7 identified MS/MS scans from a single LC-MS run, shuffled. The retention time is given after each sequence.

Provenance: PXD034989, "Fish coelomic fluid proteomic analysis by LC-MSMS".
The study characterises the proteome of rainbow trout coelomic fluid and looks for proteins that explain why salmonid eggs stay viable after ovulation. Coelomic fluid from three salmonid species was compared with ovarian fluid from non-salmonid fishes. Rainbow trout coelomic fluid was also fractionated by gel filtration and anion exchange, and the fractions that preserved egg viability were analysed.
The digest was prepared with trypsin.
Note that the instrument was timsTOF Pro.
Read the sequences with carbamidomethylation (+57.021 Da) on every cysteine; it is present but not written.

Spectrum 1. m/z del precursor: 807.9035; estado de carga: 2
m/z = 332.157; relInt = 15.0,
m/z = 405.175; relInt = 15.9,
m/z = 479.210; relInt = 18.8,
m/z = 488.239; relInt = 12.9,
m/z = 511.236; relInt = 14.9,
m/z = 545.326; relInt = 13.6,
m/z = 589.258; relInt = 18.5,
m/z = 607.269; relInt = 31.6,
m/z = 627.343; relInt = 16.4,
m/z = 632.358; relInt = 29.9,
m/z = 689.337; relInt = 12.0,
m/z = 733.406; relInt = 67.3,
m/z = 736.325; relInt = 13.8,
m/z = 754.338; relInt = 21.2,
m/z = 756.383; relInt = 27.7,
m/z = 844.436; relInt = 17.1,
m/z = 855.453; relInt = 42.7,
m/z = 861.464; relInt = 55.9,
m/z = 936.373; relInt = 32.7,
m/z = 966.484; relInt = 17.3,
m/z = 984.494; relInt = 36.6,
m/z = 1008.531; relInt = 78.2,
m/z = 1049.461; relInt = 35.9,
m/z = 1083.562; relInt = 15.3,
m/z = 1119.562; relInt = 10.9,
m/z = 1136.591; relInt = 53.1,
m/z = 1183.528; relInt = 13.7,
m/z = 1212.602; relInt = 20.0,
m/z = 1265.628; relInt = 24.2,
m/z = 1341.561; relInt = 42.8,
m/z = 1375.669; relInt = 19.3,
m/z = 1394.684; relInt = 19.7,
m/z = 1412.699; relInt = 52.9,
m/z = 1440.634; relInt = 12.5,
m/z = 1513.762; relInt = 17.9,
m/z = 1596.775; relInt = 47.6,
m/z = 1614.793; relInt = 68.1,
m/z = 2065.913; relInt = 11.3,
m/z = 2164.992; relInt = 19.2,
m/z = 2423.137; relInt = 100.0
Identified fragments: y(5) at 545.326 | y(6) +S at 632.358 | y(7) +T at 733.406 | y(8) +Q at 861.464 | y(9) +F at 1008.531 | y(10) +Q at 1136.591 | y(11) +E at 1265.628 | y(12) +F at 1412.699 | b(4) at 479.210 | b(5) +Q at 607.269 | b(6) +F at 754.338 | y(8)-NH3 at 844.436 | y(10)-NH3 at 1119.562 | y(12)-H2O at 1394.684 | b(3)-H2O at 332.157 | b(5)-H2O at 589.258 | b(6)-H2O at 736.325 | precursor at 1614.793 | internal FEQ at 405.175
Candidates, best first:
* TTFEQFQTSDLAVK (very strong, 99%)
Probably co-isolated: MKVEGDM[+15.9949]EIYEVEVEELHTK (3+, m/z 808.71): y(5) at 627.343 | y(6) at 756.383 | y(7) at 855.453 | b(8) at 936.373 | y(8) at 984.494 | b(9) at 1049.461 | y(9) at 1083.562 | y(10) at 1212.602 | b(11) at 1341.561 | y(11) at 1375.669 | b(12) at 1440.634 | y(17) at 2065.913 | y(18) at 2164.992
RT: 60.5 min

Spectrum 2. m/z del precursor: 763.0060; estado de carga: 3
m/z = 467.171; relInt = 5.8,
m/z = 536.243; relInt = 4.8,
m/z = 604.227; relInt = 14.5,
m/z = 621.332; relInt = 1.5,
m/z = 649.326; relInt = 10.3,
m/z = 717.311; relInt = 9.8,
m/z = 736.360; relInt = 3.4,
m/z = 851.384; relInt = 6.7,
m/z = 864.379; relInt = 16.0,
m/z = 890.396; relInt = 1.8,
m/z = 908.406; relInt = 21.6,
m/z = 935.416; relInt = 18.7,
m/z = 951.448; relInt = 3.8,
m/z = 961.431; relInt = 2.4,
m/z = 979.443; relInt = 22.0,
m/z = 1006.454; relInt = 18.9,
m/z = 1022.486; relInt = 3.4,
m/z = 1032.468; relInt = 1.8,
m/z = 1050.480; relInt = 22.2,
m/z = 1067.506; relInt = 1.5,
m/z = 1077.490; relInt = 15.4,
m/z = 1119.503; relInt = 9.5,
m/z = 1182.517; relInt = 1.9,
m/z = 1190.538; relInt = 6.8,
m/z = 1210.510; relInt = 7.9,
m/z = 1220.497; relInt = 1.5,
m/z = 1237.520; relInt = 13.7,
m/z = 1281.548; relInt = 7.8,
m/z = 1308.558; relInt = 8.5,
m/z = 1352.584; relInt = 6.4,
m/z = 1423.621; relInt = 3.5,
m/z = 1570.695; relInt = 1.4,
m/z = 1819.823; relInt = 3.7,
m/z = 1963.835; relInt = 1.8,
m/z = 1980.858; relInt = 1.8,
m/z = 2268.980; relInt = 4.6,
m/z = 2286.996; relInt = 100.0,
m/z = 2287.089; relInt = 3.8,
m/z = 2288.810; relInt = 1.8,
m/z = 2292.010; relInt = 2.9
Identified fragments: y(3) +CCK at 467.171 | y(4) +H at 604.227 | y(5) +L at 717.311 | y(6) +F at 864.379 | y(7) +A at 935.416 | y(8) +A at 1006.454 | y(9) +A at 1077.490 | y(10) +C at 1237.520 | y(11) +A at 1308.558 | b(4) at 536.243 | b(5) +I at 649.326 | b(6) +S at 736.360 | b(7) +D at 851.384 | b(8) +G at 908.406 | b(9) +A at 979.443 | b(10) +A at 1050.480 | b(11) +C at 1210.510 | b(12) +A at 1281.548 | b(13) +A at 1352.584 | b(14) +A at 1423.621 | b(15) +F at 1570.695 | b(18) +LHC at 1980.858 | y(10)-NH3 at 1220.497 | b(8)-H2O at 890.396 | b(9)-H2O at 961.431 | b(10)-H2O at 1032.468 | b(18)-NH3 at 1963.835 | a(5) at 621.332 | a(9) at 951.448 | a(10) at 1022.486 | a(11) at 1182.517 | precursor at 2286.996
Candidates, best first:
* RSEYISDGAACAAAFLHCCK (very strong, 99%)
RT: 57.6 min

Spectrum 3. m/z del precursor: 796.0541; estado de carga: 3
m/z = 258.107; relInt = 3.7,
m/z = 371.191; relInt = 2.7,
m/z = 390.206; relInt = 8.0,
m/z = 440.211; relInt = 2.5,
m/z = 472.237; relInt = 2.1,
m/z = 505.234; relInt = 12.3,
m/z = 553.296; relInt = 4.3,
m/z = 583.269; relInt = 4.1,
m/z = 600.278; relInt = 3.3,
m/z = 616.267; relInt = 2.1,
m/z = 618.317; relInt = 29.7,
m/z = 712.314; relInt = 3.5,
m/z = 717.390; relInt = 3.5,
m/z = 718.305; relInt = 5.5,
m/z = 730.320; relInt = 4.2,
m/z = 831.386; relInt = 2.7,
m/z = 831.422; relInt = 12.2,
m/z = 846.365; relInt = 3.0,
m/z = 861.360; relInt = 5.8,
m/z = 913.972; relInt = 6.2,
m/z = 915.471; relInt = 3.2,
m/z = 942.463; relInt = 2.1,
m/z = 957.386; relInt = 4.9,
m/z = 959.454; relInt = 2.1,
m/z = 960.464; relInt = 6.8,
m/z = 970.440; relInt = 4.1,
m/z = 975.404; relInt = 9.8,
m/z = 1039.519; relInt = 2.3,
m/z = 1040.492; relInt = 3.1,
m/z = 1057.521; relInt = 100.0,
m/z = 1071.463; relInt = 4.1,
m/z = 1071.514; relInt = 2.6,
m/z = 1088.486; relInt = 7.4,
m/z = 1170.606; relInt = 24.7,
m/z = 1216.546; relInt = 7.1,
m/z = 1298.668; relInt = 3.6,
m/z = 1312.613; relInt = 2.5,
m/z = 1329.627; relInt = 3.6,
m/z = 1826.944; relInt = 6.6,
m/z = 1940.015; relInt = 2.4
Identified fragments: y(4) at 390.206 | y(5) +D at 505.234 | y(6) +I at 618.317 | y(7) +V at 717.390 | y(8) +N at 831.422 | y(9) +E at 960.464 | y(10) +P at 1057.521 | y(11) +L at 1170.606 | y(12) +Q at 1298.668 | b(3) +GEA at 258.107 | b(4) +L at 371.191 | b(5) +T at 472.237 | b(7) +EE at 730.320 | b(8) +M at 861.360 | b(9) +N at 975.404 | b(10) +I at 1088.486 | b(11) +Q at 1216.546 | b(12) +L at 1329.627 | y(9)-H2O at 942.463 | y(10)-H2O at 1039.519 | y(10)-NH3 at 1040.492 | b(6)-H2O at 583.269 | b(7)-H2O at 712.314 | b(9)-H2O at 957.386 | b(10)-NH3 at 1071.463 | internal PENV at 440.211 | internal PENVI at 553.296
Candidates, best first:
* GEALTEEMNIQLPENVIDGSAR (very strong, 99%)
RT: 81.8 min

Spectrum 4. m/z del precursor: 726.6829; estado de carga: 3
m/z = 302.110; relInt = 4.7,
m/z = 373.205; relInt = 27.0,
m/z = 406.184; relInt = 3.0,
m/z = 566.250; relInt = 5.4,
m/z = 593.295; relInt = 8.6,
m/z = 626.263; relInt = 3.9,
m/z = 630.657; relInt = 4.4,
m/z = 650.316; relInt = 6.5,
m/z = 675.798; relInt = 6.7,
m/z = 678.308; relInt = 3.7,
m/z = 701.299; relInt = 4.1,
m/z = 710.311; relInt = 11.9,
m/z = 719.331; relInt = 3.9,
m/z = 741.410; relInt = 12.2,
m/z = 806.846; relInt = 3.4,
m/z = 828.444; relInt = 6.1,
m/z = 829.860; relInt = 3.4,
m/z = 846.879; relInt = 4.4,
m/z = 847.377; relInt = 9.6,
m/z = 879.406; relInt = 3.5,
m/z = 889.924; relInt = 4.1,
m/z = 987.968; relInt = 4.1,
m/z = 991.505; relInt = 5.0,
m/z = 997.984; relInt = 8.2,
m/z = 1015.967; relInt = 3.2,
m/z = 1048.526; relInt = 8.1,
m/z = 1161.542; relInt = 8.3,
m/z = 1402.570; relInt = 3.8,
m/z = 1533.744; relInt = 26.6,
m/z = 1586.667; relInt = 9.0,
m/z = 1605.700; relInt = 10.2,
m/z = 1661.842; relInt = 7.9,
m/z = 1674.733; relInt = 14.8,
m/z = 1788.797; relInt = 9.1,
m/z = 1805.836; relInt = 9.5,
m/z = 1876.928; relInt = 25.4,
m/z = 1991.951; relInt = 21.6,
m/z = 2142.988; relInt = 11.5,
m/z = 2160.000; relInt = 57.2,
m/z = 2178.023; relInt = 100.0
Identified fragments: y(3) +PEK at 373.205 | y(7) at 741.410 | y(8) +S at 828.444 | y(9) +Y at 991.505 | y(10) +G at 1048.526 | y(11)^2 +H at 593.295 | y(12)^2 +N at 650.316 | y(14) +PH at 1533.744 | y(15) +K at 1661.842 | y(17) +SQ at 1876.928 | y(18) +D at 1991.951 | b(2) +WD at 302.110 | b(7) at 879.406 | b(11)^2 at 675.798 | b(15)^2 at 846.879 | b(16) +L at 1805.836 | y(18)-NH3^2 at 987.968 | b(12)-H2O^2 at 710.311 | b(15)-H2O at 1674.733 | b(16)-NH3 at 1788.797 | precursor at 2178.023
Candidates, best first:
* WDSQKPHNHGYSPSALPEK (very strong, 99%)
RT: 20.0 min

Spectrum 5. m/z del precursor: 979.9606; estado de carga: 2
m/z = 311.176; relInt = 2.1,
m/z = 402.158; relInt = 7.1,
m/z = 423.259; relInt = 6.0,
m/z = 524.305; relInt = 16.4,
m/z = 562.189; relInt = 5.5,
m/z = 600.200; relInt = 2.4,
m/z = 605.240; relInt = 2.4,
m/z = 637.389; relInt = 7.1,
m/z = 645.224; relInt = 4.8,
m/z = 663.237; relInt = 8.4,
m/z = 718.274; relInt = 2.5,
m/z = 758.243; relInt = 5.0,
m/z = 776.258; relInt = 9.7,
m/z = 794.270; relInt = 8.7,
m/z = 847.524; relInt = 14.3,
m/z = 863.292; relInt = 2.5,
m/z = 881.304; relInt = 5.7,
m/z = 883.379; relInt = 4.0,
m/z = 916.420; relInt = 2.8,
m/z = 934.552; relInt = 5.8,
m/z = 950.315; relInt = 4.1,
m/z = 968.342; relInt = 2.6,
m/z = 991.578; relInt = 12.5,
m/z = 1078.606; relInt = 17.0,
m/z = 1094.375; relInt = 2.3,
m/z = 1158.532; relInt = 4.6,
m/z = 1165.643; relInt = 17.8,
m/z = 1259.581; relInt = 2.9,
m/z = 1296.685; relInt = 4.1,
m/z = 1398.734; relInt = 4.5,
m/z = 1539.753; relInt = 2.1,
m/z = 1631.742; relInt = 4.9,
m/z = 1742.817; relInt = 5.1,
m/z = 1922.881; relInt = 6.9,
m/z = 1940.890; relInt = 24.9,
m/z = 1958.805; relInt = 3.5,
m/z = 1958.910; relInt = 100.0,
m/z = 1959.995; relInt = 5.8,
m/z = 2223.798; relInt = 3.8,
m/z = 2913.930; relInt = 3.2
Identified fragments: y(3) +LYK at 423.259 | y(4) +T at 524.305 | y(5) +L at 637.389 | y(7) +PL at 847.524 | y(8) +S at 934.552 | y(9) +G at 991.578 | y(10) +S at 1078.606 | y(11) +S at 1165.643 | y(12) +M at 1296.685 | b(4) at 402.158 | b(5) +C at 562.189 | b(6) +T at 663.237 | b(7) +M at 794.270 | b(8) +S at 881.304 | b(9) +S at 968.342 | y(14)-H2O at 1539.753 | b(6)-H2O at 645.224 | b(7)-H2O at 776.258 | b(8)-H2O at 863.292 | b(11)-H2O at 1094.375 | b(16)-H2O at 1631.742 | precursor at 1958.910
Candidates, best first:
* TNADCTMSSGSPLLTLYK (very strong, 99%)
RT: 69.2 min

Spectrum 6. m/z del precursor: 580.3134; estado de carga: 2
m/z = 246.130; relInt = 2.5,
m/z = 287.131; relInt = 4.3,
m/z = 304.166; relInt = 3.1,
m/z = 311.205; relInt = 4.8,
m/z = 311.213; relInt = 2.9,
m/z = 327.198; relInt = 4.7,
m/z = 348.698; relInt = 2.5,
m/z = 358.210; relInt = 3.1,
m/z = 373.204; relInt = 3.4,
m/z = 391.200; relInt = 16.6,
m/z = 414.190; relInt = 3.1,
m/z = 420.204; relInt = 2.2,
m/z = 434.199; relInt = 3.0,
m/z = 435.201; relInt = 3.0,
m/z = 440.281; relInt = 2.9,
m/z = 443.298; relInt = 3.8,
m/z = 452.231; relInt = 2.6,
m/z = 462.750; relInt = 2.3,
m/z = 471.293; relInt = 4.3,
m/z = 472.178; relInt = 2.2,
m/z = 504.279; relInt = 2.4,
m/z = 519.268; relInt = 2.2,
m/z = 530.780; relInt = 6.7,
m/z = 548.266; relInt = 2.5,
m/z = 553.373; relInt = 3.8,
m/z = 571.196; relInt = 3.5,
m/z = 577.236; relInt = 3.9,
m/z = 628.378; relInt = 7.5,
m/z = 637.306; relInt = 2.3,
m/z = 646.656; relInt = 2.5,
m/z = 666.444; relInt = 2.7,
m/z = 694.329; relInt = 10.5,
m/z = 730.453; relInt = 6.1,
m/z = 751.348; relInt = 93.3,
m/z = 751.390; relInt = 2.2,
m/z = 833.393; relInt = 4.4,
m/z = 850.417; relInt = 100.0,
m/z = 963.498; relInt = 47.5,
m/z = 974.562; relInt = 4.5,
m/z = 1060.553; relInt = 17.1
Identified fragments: y(4) at 637.306 | y(5) +G at 694.329 | y(6) +G at 751.348 | y(7) +V at 850.417 | y(8) +L at 963.498 | y(9) +P at 1060.553 | y(9)^2 at 530.780 | y(2)-NH3 at 287.131 | y(3)-NH3 at 434.199 | y(7)-NH3 at 833.393
Candidates, best first:
* VPLVGGWFER (very strong, 99%)
RT: 72.6 min

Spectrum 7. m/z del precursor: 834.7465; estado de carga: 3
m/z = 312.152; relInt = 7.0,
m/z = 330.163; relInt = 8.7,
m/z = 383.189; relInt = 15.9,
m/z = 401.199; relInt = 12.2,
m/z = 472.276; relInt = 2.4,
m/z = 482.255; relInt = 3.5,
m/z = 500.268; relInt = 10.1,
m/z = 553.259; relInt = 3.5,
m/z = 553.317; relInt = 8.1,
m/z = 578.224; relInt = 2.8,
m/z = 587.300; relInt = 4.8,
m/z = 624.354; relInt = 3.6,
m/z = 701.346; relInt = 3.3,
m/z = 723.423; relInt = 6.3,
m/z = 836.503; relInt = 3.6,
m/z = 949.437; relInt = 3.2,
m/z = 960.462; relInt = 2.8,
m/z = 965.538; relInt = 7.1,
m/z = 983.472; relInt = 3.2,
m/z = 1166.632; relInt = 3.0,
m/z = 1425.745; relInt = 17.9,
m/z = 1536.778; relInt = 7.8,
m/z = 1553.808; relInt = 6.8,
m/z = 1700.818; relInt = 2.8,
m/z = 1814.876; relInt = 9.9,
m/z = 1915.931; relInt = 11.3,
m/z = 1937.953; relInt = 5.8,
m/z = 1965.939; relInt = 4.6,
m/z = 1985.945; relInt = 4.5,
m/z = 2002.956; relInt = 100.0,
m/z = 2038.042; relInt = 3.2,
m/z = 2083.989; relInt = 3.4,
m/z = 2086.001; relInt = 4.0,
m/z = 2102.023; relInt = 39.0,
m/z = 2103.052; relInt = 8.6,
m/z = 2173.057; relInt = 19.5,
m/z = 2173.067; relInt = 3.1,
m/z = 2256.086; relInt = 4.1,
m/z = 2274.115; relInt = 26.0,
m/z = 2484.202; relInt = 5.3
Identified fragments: y(4) at 553.317 | y(5) +A at 624.354 | y(6) +V at 723.423 | y(7) +I at 836.503 | y(8) +E at 965.538 | y(12) at 1425.745 | y(13) +Q at 1553.808 | y(14) +M[+15.9949] at 1700.818 | y(15) +N at 1814.876 | y(16) +T at 1915.931 | y(17) +S at 2002.956 | y(18) +V at 2102.023 | y(19) +A at 2173.067 | y(20) +T at 2274.115 | b(3) +DLT at 330.163 | b(4) +A at 401.199 | b(5) +V at 500.268 | b(6) +S at 587.300 | b(9) +TNM[+15.9949] at 949.437 | y(13)-NH3 at 1536.778 | y(17)-NH3 at 1985.945 | y(18)-H2O at 2083.989 | y(20)-H2O at 2256.086 | b(3)-H2O at 312.152 | b(4)-H2O at 383.189 | b(5)-H2O at 482.255 | a(5) at 472.276
Candidates, best first:
* DLTAVSTNM[+15.9949]QPYAEEIVAHLQR (very strong, 99%)
RT: 75.7 min